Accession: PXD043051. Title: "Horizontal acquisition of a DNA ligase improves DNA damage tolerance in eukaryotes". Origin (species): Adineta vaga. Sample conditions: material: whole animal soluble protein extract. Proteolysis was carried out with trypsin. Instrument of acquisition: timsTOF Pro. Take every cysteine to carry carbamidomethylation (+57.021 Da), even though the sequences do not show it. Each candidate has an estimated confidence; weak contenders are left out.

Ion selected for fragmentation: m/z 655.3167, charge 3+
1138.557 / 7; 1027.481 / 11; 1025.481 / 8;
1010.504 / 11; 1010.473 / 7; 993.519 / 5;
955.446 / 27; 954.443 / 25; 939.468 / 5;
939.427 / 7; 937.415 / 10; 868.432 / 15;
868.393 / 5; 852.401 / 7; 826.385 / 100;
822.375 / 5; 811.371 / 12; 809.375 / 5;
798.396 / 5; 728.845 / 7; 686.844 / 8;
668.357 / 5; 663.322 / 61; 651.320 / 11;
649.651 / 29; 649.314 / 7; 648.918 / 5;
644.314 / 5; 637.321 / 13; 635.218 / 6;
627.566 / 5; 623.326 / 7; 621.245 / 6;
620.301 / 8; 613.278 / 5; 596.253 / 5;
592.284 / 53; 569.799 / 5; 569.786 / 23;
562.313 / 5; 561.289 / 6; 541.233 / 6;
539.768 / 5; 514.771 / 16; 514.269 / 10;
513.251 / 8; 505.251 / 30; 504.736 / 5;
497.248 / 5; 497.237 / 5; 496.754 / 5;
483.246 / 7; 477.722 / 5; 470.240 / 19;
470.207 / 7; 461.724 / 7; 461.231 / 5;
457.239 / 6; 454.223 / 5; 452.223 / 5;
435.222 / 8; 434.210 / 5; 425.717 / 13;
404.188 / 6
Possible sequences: unidentified